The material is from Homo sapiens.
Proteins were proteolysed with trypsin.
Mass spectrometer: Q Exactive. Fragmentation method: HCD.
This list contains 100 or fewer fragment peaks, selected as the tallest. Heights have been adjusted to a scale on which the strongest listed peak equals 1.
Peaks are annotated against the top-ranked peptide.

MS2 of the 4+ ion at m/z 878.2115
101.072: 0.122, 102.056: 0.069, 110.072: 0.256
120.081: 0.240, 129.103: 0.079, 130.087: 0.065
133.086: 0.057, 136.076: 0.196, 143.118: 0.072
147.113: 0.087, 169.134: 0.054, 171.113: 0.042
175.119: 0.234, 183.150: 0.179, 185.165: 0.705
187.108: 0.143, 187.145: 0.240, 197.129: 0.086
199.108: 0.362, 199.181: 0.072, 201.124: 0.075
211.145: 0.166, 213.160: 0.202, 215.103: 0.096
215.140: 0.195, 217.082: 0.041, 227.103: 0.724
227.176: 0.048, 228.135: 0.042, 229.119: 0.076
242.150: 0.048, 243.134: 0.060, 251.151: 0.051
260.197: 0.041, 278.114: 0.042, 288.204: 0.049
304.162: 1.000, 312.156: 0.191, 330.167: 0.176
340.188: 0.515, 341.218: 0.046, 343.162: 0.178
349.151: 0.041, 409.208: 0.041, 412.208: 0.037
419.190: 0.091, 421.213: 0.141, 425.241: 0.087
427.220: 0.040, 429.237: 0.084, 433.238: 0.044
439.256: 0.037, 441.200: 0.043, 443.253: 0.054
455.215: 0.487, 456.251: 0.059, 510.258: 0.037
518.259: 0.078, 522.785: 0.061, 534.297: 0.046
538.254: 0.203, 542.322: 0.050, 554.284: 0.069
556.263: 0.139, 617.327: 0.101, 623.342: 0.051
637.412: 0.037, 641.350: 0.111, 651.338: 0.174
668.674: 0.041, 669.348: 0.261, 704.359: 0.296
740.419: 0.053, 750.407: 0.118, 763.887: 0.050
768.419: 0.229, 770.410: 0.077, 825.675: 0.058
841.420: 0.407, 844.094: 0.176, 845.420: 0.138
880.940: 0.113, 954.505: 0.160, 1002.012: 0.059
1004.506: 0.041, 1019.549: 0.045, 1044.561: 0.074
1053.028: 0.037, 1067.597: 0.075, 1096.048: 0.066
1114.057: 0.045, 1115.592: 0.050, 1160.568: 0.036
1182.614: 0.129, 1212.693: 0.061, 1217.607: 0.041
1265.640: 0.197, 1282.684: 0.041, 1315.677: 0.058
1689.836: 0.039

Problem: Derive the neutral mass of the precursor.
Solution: It comes to 3508.817 Da, via (m/z − 1.00728) × 4.

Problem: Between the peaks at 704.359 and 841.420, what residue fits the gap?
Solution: The match is histidine (H): gap 137.061, residue mass 137.059.

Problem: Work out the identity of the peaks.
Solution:
* 175.119 = y1
* 304.162 = y2
* 419.190 = y3
* 518.259 = y4
* 617.327 = y5
* 704.359 = y6
* 841.420 = y7
* 421.213 = y7++
* 954.505 = y8
* 1067.597 = y9
* 534.297 = y9++
* 1182.614 = y10
* 641.350 = y11++
* 763.887 = y13++
* 1689.836 = y14
* 845.420 = y14++
* 880.940 = y15++
* 1002.012 = y16++
* 1096.048 = y18++
* 1160.568 = y19++
* 1265.640 = y21++
* 844.094 = y21+++
* 213.160 = b2
* 439.256 = b4
* 768.419 = b7
* 412.208 = y7-H2O++
* 750.407 = b7-H2O
* 185.165 = a2
* 740.419 = a7
* 169.134 = internal-VP-CO
* 183.150 = internal-PL-CO
* 187.108 = internal-SV
* 187.145 = internal-TI-CO
* 197.129 = internal-VP
* 199.108 = internal-PE-CO
* 199.181 = internal-II-CO
* 201.124 = internal-LD-CO
* 211.145 = internal-PL
* 215.103 = internal-VD
* 215.140 = internal-TI
* 217.082 = internal-DT
* 227.103 = internal-PE
* 227.176 = internal-II
* 229.119 = internal-LD
* 243.134 = internal-EL
* 251.151 = internal-IH
* 278.114 = internal-YN
* 312.156 = internal-LDT-H2O
* 330.167 = internal-LDT
* 340.188 = internal-PEL
* 349.151 = internal-AYN
* 427.220 = internal-PLES
* 429.237 = internal-DTIV
* 443.253 = internal-LDTI
* 455.215 = internal-PELD
* 556.263 = internal-PELDT
* 669.348 = internal-PELDTI
* 770.410 = internal-PLESTK(gg)
* 102.056 = imm(E)
* 110.072 = imm(H)
* 136.076 = imm(Y)

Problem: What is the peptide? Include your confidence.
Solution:
- LVPELDTIVPLESTK(gg)AYNMVDIIHSVVDER 99%